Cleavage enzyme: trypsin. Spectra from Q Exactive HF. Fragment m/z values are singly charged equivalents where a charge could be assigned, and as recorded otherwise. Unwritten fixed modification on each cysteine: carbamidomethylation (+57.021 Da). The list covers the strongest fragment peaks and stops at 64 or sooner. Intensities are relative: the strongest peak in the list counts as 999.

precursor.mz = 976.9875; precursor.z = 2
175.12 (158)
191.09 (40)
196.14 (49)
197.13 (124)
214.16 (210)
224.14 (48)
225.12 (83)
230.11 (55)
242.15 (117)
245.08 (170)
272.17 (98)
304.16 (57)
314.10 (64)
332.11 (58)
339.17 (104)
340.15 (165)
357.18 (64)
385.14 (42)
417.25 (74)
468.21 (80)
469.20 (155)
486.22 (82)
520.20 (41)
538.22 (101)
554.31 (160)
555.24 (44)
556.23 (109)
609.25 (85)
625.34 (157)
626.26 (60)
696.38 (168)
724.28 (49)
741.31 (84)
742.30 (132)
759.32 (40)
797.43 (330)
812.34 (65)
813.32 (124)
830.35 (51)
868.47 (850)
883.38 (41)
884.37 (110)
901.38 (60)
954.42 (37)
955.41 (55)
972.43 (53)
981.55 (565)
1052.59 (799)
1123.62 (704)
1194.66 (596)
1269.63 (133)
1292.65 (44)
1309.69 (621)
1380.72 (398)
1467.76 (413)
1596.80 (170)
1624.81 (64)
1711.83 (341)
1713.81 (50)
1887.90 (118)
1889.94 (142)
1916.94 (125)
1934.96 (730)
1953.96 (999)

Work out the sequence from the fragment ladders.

Neutral mass 1951.960 Da (precursor m/z 976.9875, 2+).

The y series goes from the C-terminus, and its starting value is water plus a proton (19.018):
y1 175.12: +156.10 = R
y2 304.16: +129.04 = E
y3 417.25: +113.09 = L/I
y4 554.31: +137.06 = H
y5 625.34: +71.03 = A
y6 696.38: +71.04 = A
y7 797.43: +101.05 = T
y8 868.47: +71.04 = A
y9 981.55: +113.08 = L/I
y10 1052.59: +71.04 = A
y11 1123.62: +71.03 = A
y12 1194.66: +71.04 = A
y13 1309.69: +115.03 = D
y14 1380.72: +71.03 = A
y15 1467.76: +87.04 = S
y16 1596.80: +129.04 = E
y17 1711.83: +115.03 = D
From the end of the y ladder to the whole peptide (MH+): 241.14 = a gap consistent with L/I + Q

From the N-terminus, the b series, with one proton (1.007) as its origin:
b2 242.15: +241.14 = a gap consistent with L/I + Q
b3 357.18: +115.03 = D
b4 486.22: +129.04 = E
b(n) 759.32: +273.10 = a gap consistent with C(+57.02) + L/I, or S + W
b(n) 830.35: +71.03 = A
b(n) 901.38: +71.03 = A
b(n) 972.43: +71.05 = A

Reading, N- to C-terminus: <gap 241.14>DESADAAALATAAHLER (unresolved stretches are given as masses). L = Leu or Ile.

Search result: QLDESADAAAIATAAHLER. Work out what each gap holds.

QL accounts for the 241.14 gap (calc. 241.143).
The peptide's calculated mass is 1951.960 Da.

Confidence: 99%
Ion assignments: 175.12: y1, 214.16: a2, 224.14: b2-H2O, 225.12: b2-NH3, 242.15: b2, 245.08: DE internal, 304.16: y2, 314.10: DES-H2O internal, 332.11: DES internal, 339.17: b3-H2O, 340.15: b3-NH3, 357.18: b3, 417.25: y3, 468.21: b4-H2O, 469.20: b4-NH3, 486.22: b4, 554.31: y4, 555.24: b5-H2O, 556.23: b5-NH3, 625.34: y5, 696.38: y6, 741.31: b7-H2O, 742.30: b7-NH3, 759.32: b7, 797.43: y7, 812.34: b8-H2O, 813.32: b8-NH3, 830.35: b8, 868.47: y8, 883.38: b9-H2O, 884.37: b9-NH3, 901.38: b9, 954.42: b10-H2O, 955.41: b10-NH3, 972.43: b10, 981.55: y9, 1052.59: y10, 1123.62: y11, 1194.66: y12, 1309.69: y13, 1380.72: y14, 1467.76: y15, 1596.80: y16, 1711.83: y17